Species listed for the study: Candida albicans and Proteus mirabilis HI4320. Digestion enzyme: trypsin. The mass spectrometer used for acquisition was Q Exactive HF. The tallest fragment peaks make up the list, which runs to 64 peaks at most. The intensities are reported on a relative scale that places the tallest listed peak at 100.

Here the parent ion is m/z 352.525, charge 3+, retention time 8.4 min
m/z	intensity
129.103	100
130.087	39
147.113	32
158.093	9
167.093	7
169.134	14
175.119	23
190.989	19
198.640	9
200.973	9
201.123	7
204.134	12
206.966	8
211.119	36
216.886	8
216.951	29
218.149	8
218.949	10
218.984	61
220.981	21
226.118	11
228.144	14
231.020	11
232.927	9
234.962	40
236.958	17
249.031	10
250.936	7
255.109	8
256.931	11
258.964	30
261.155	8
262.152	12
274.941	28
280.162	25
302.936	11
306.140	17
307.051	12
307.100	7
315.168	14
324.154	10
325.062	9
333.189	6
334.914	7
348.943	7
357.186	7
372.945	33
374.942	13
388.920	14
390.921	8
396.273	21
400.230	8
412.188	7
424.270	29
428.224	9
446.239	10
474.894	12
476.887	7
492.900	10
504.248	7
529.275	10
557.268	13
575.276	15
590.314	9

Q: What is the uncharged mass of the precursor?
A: 1054.553 Da, i.e. (m/z − 1.00728) × 3.

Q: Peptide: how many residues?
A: Length: 10 residues.

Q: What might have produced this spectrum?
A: ARPVADNQGK (secure)

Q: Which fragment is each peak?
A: 129.103 is y1-H2O | 130.087 is y1-NH3 | 147.113 is y1 | 204.134 is y2 | 211.119 is b2-NH3 | 228.144 is b2 | 315.168 is y3-NH3 | 357.186 is y7-H2O++ | 396.273 is a4 | 424.270 is b4 | 428.224 is y4-H2O | 446.239 is y4

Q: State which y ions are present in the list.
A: y1, y2 and y4.

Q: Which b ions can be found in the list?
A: b2 and b4.

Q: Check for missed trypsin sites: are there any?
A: No site was missed.